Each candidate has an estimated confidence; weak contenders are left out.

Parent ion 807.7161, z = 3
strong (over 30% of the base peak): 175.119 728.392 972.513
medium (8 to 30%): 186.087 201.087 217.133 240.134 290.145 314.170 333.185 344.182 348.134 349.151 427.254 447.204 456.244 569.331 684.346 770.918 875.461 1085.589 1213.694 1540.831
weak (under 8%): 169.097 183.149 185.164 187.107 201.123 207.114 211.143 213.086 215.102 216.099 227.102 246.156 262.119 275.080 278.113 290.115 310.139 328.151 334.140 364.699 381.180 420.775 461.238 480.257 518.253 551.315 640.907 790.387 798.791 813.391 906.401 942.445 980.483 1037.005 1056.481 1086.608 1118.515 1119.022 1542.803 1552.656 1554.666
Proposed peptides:
1) NAYNC(cam)EEPTEKLPFPIIDDR (prob. 99%)
Chemical formula: C106H161N27O36S
Explained intensity: 59%
Backbone bonds with an ion: 11 of 19
Protein match: Peroxiredoxin-6 (PRDX6, P30041)
Peak assignments:
175.119: y(1)
183.149: internal LP-CO
186.087: b(2)
211.143: internal LP
227.102: internal EP
275.080: internal NC(cam)
278.113: internal YN
290.145: y(2)
310.139: internal EPT-H2O
328.151: internal EPT
349.151: b(3)
364.699: y(6)^2+
456.244: internal PTEK
518.253: y(4)
569.331: internal PTEKL
728.392: y(6)
770.918: y(13)^2+
875.461: y(7)
972.513: y(8)
1037.005: y(17)^2+
1085.589: y(9)
1213.694: y(10)
1540.831: y(13)

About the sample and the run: Organism(s): Homo sapiens. Experimental condition: clinical group: rheumatoid arthritis; material: CD14+ monocytes; treatment: tocilizumab; time: 4 months; method: LC-MS/MS Q Exactive. Fragmentation by HCD.